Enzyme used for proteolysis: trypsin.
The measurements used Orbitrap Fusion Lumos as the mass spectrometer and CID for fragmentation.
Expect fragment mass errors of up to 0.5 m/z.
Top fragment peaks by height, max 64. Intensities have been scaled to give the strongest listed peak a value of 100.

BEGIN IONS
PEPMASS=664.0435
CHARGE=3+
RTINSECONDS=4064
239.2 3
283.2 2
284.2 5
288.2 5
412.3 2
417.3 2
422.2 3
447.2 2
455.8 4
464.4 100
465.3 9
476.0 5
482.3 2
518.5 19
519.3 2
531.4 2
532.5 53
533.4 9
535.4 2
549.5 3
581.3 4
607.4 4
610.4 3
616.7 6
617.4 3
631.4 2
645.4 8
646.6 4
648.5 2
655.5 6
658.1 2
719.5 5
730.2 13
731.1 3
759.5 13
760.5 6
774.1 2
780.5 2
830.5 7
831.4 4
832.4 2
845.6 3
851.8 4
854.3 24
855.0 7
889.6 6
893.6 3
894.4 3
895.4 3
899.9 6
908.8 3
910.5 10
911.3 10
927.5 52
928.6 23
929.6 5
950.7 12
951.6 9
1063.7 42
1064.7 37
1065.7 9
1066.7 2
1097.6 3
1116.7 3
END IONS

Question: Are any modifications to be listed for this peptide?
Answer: The answer is no.

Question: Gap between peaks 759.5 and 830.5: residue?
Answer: The interval measures 71.0 and matches alanine (A), residue mass 71.0.

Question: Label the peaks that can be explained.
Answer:
  288.2 y2 +IR
  417.3 y3 +E
  645.4 y5 +LD
  759.5 y6 +N
  830.5 y7 +A
  927.5 y8 +P
  464.4 y8++
  1097.6 y10 +GL
  549.5 y10++
  854.3 y15++
  284.2 b3 +GIL
  617.4 b6 +PVH
  893.6 b8 +LY
  950.7 b9 +G
  476.0 b9++
  1063.7 b10 +L
  730.2 b14++
  908.8 b17++ +DEI
  532.5 b10++ or y4
  910.5 y8-NH3 or y16++
  646.6 y5 M+1
  760.5 y6 M+1
  831.4 y7 M+1
  928.6 y8 M+1
  951.6 b9 M+1

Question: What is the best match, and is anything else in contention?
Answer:
1. GILPVHLYGLPANLDEIR	99%

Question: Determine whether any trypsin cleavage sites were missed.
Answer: It has none.